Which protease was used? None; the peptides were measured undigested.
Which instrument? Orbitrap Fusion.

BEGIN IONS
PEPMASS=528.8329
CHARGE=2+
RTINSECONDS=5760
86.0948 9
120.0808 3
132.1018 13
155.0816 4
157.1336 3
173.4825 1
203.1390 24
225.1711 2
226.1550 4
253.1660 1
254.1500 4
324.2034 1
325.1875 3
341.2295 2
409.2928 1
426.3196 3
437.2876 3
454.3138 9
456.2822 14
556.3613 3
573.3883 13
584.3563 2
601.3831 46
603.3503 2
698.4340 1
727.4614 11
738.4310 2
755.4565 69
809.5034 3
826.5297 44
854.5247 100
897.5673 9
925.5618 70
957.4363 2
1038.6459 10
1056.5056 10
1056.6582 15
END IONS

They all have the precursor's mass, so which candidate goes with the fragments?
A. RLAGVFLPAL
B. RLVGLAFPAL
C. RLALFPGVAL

RLALFPGVAL, listed as C. The matched b and y ions number 5 for A, 4 for B and 11 for C.

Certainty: confident
Identified fragments: 854.5247: b8 | 925.5618: b9 | 755.4565: b7 | 601.3831: b5 | 826.5297: a8 | 203.1390: y2 | 1056.6582: precursor | 456.2822: y5 | 132.1018: y1 | 573.3883: a5 | 727.4614: a7 | 454.3138: b4 | 897.5673: a9 | 86.0948: L/I immonium | 155.0816: PG internal | 254.1500: PGV internal | 426.3196: a4 | 325.1875: PGVA internal | 120.0808: F immonium | 437.2876: b4-NH3 | 584.3563: b5-NH3 | 603.3503: y6 | 341.2295: b3 | 738.4310: b7-NH3 | 324.2034: b3-NH3 | 698.4340: b6 | 253.1660: b2-NH3